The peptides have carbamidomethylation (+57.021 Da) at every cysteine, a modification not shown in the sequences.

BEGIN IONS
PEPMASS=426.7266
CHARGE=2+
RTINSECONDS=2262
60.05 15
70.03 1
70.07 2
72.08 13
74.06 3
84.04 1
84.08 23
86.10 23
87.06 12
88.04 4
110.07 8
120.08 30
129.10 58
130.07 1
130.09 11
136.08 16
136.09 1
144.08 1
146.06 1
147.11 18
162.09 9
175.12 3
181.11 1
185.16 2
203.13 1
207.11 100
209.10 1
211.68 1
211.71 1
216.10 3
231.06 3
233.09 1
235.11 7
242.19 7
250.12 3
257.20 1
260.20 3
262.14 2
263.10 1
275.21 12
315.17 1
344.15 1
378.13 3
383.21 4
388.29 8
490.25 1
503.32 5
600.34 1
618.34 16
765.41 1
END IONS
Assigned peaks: y1 at 147.11, y2 at 275.21, y3 at 388.29, y4 at 503.32, y5 at 618.34, y6 at 765.41, y6²⁺ at 383.21, b2 at 235.11, y1-H2O at 129.10, y1-NH3 at 130.09, y2-H2O at 257.20, y5-H2O at 600.34, a1 at 60.05, a2 at 207.11, int DD at 231.06, int LK at 242.19, int FD at 263.10, int DDL at 344.15, int FDD at 378.13, imm(K-NH3) at 84.08, imm(L/I) at 86.10, imm(D) at 88.04, imm(F) at 120.08
Peptide candidates:
1. SFDDLKK (99%)
PTMs: none | Theoretical neutral mass: 851.4389 Da | Intensity explained: 79% | Bond coverage: 6 of 6 | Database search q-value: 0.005

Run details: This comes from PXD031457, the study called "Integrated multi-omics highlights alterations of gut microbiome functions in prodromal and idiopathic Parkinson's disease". Digested with trypsin. The data come from Q Exactive HF.